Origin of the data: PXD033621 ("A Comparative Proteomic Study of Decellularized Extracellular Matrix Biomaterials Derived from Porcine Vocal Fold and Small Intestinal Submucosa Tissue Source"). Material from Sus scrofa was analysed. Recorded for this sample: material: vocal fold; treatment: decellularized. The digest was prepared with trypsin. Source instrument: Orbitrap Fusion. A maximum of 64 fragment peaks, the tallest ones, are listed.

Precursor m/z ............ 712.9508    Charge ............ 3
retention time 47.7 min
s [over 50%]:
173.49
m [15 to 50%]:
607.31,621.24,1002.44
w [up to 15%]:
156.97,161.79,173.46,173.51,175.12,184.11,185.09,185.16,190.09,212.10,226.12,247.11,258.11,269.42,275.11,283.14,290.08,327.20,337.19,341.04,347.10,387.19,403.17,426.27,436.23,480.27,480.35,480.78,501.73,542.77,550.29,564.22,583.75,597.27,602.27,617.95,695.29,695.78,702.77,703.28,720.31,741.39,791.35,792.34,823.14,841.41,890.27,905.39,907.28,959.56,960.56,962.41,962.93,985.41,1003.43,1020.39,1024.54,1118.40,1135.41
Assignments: 175.12 y1 +R, 564.22 y4 +NC[+58.0055]N, 621.24 y5 +G, 720.31 y6 +V, 791.35 y7 +A, 905.39 y8 +N, 1002.44 y9 +P, 501.73 y9++, 275.11 b2 +LC[+58.0055], 403.17 b3 +Q, 1020.39 b8, 1135.41 b9 +D, 703.28 y6-NH3, 985.41 y9-NH3, 890.27 b7-NH3, 247.11 a2, 283.14 internal PNA
Leading candidate: LC[+58.0055]QC[+58.0055]NDNIDPNAVGNC[+58.0055]NR
Posterior probability: 0.99
PTMs: carboxymethylation on C2, carboxymethylation on C4 and carboxymethylation on C16; Formula: C81H129N27O35S3; Monoisotopic mass: 2135.8307 Da; Precursor mass error: -0.0 ppm; Backbone bonds with an ion: 10 of 17; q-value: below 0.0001; Measured neutral mass: 2135.831 Da